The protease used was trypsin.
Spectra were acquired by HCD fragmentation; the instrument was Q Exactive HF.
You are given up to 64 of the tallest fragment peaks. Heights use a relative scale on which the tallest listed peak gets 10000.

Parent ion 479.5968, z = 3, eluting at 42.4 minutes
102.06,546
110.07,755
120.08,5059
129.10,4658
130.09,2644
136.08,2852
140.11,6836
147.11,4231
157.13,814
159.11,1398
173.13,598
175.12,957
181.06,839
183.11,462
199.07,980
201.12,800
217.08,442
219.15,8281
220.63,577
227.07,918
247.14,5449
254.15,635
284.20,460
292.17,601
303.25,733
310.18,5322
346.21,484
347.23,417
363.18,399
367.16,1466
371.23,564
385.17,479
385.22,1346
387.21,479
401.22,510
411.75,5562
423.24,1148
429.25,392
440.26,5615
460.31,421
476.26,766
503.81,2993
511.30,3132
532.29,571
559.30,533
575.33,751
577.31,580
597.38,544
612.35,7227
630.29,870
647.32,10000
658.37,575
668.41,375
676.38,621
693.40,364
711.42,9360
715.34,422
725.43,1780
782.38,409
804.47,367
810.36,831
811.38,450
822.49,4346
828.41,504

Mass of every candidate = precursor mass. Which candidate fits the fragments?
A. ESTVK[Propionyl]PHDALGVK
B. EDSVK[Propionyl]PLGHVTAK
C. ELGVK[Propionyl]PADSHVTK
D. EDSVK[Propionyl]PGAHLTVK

D, EDSVK[Propionyl]PGAHLTVK.

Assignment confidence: 90%
Annotated peaks: 102.06 a1 | 110.07 immonium H | 129.10 y1-18 | 130.09 y1-17 | 147.11 y1 | 217.08 a2 | 227.07 b2-18 | 347.23 y3 | 363.18 internal PGAH | 371.23 internal SVK[Propionyl] | 411.75 y8^2 | 423.24 internal AHLT | 460.31 y4 | 476.26 internal PGAHL | 503.81 y9^2 | 577.31 internal PGAHLT | 597.38 y5 | 668.41 y6 | 725.43 y7 | 804.47 y8-18 | 822.49 y8